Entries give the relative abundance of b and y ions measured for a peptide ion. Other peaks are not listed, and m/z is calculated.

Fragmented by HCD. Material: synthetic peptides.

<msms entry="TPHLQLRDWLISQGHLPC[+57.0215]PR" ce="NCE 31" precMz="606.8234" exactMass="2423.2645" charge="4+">
<mzs>175.119 199.108 265.131 272.172 336.167 390.203 432.202 449.251 526.259 529.255 574.304 577.309 578.967 582.801 594.985 616.661 630.846 642.339 659.348 687.388 697.042 730.904 732.382 742.729 823.444 836.420 964.478 1051.510 1164.594</mzs>
<intensities>4 6 4 4 3 3 2 1 3 100 2 2 2 3 4 2 3 18 8 6 12 1 3 14 7 5 1 3 1</intensities>
<ann>"y1" "b2" "y4²⁺" "y2" "b3" "y6²⁺" "y3" "b4" "y9²⁺" "y4" "b9²⁺" "b5" "y14³⁺" "y10²⁺" "b15³⁺" "y15³⁺" "b10²⁺" "y5" "y16³⁺" "b11²⁺" "y17³⁺" "b12²⁺" "y12²⁺" "y18³⁺" "b14²⁺" "y7" "y8" "y9" "y10"</ann>
</msms>

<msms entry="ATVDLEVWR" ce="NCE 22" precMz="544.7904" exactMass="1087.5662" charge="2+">
<mzs>173.092 175.119 272.160 351.700 361.198 387.187 409.214 458.748 460.267 500.271 509.272 589.309 629.314 702.393 728.383 817.420 916.489 1017.536</mzs>
<intensities>50 10 4 3 23 20 1 47 28 13 12 55 7 37 4 100 66 1</intensities>
<ann>"b2" "y1" "b3" "y5²⁺" "y2" "b4" "y6²⁺" "y7²⁺" "y3" "b5" "y8²⁺" "y4" "b6" "y5" "b7" "y6" "y7" "y8"</ann>
</msms>

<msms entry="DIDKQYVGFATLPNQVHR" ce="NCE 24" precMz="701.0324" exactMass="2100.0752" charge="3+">
<mzs>175.119 229.118 312.178 344.145 375.704 411.246 432.246 460.230 482.770 518.288 533.764 539.305 569.282 600.299 619.806 653.348 676.348 750.401 751.399 763.362 815.428 862.430 863.485 879.476 919.452 936.989 963.989 964.532 1035.569 1066.520 1137.557 1238.605 1351.689</mzs>
<intensities>6 4 4 1 31 3 7 3 5 4 10 1 9 11 12 4 3 100 35 4 4 7 9 2 9 3 1 11 4 4 3 6 4</intensities>
<ann>"y1" "b2" "y2" "b3" "y6²⁺" "y3" "y7²⁺" "b8²⁺" "y8²⁺" "y9²⁺" "b9²⁺" "y4" "b10²⁺" "b5" "b11²⁺" "y5" "b12²⁺" "y6" "y13²⁺" "b6" "y14²⁺" "b7" "y7" "y15²⁺" "b8" "y16²⁺" "b17²⁺" "y8" "y9" "b9" "b10" "b11" "b12"</ann>
</msms>

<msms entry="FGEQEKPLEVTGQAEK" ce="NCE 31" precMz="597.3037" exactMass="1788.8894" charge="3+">
<mzs>147.113 205.097 276.155 317.164 347.193 366.698 475.251 529.761 532.273 536.288 600.335 633.320 664.856 719.336 732.389 757.878 861.431 974.515 1058.515 1071.568</mzs>
<intensities>19 11 4 6 6 3 4 4 25 8 11 54 11 4 28 100 11 3 11 39</intensities>
<ann>"y1" "b2" "y2" "y6²⁺" "y3" "y7²⁺" "y4" "b9²⁺" "y5" "y10²⁺" "y11²⁺" "y6" "y12²⁺" "b6" "y7" "b14²⁺" "y8" "y9" "b9" "y10"</ann>
</msms>

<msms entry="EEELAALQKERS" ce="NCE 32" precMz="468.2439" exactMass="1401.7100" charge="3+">
<mzs>106.050 259.092 262.151 324.177 380.719 391.194 416.238 451.756 508.298 519.289 572.820 637.341 647.347 649.341 760.431 831.468 902.505</mzs>
<intensities>1 8 8 6 28 19 53 100 37 43 21 2 57 1 35 26 21</intensities>
<ann>"y1" "b2" "y2" "y5²⁺" "y6²⁺" "y3" "y7²⁺" "y8²⁺" "y9²⁺" "y4" "y10²⁺" "y11²⁺" "y5" "b11²⁺" "y6" "y7" "y8"</ann>
</msms>

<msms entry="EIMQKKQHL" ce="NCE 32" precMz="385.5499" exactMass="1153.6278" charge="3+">
<mzs>132.102 269.161 327.208 397.219 456.758 512.274 525.314 653.409 781.468</mzs>
<intensities>28 60 11 17 100 6 34 58 11</intensities>
<ann>"y1" "y2" "y5²⁺" "y3" "y7²⁺" "b8²⁺" "y4" "y5" "y6"</ann>
</msms>

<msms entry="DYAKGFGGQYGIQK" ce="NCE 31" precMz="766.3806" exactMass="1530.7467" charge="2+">
<mzs>147.113 275.171 279.098 350.135 388.255 445.277 478.230 535.251 572.757 591.817 608.340 627.336 682.320 708.867 736.399 739.341 793.420 796.362 850.442 924.421 997.510 1054.532 1087.484 1144.506 1182.627 1253.664 1257.590 1385.648</mzs>
<intensities>10 19 42 12 5 19 2 11 1 44 18 24 8 12 1 3 8 2 34 8 20 100 1 8 17 6 6 3</intensities>
<ann>"y1" "y2" "b2" "b3" "y3" "y4" "b4" "b5" "b11²⁺" "y11²⁺" "y5" "y12²⁺" "b6" "y13²⁺" "y6" "b7" "y7" "b8" "y8" "b9" "y9" "y10" "b10" "b11" "y11" "y12" "b12" "b13"</ann>
</msms>

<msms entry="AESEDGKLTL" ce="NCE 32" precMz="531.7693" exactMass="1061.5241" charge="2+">
<mzs>132.102 201.087 233.150 288.119 346.234 388.213 417.162 431.729 466.222 474.329 531.350 532.189 589.210 646.377 717.305 775.420 830.389 862.452 931.437 991.494</mzs>
<intensities>25 100 26 14 3 1 2 2 1 7 27 3 1 44 5 12 12 59 6 2</intensities>
<ann>"y1" "b2" "y2" "b3" "y3" "y7²⁺" "b4" "y8²⁺" "b9²⁺" "y4" "y5" "b5" "b6" "y6" "b7" "y7" "b8" "y8" "b9" "y9"</ann>
</msms>

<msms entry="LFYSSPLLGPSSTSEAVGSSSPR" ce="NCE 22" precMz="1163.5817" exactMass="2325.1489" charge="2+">
<mzs>175.119 261.160 272.172 359.204 424.223 446.236 511.255 533.268 590.289 598.287 689.358 695.340 703.331 759.873 760.395 808.424 864.942 889.437 908.458 921.508 951.974 976.469 978.529 1033.505 1075.582 1077.517 1107.040 1249.646 1251.581 1348.634 1350.694 1405.655 1437.726 1518.740 1566.769 1631.823 1637.806 1728.876 1736.874 1793.896 1815.908 1902.940 1967.960</mzs>
<intensities>1 6 8 6 6 6 3 4 33 11 9 2 1 2 8 16 73 3 18 45 12 6 23 20 1 5 2 1 1 45 2 100 1 18 2 2 2 21 6 1 2 1 1</intensities>
<ann>"y1" "b2" "y2" "y3" "b3" "y4" "b4" "y5" "y6" "b5" "y7" "b6" "y15²⁺" "y16²⁺" "y8" "b7" "y18²⁺" "y9" "y19²⁺" "b8" "y20²⁺" "y10" "b9" "y21²⁺" "b10" "y11" "y22²⁺" "b12" "y13" "y14" "b13" "y15" "b14" "y16" "b15" "y17" "b16" "y18" "b17" "b18" "y19" "y20" "b20"</ann>
</msms>

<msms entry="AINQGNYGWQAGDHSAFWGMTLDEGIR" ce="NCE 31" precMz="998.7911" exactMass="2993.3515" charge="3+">
<mzs>175.119 185.128 299.171 345.224 474.267 589.287 589.294 803.426 931.928 934.466 991.488 1117.508 1177.567 1199.039 1284.572 1324.635 1395.673 1482.705</mzs>
<intensities>34 30 20 31 47 18 18 24 32 18 100 60 66 18 35 32 30 39</intensities>
<ann>"y1" "b2" "b3" "y3" "y4" "y10²⁺" "y5" "y7" "y17²⁺" "y8" "y9" "y20²⁺" "y10" "y21²⁺" "y23²⁺" "y11" "y12" "y13"</ann>
</msms>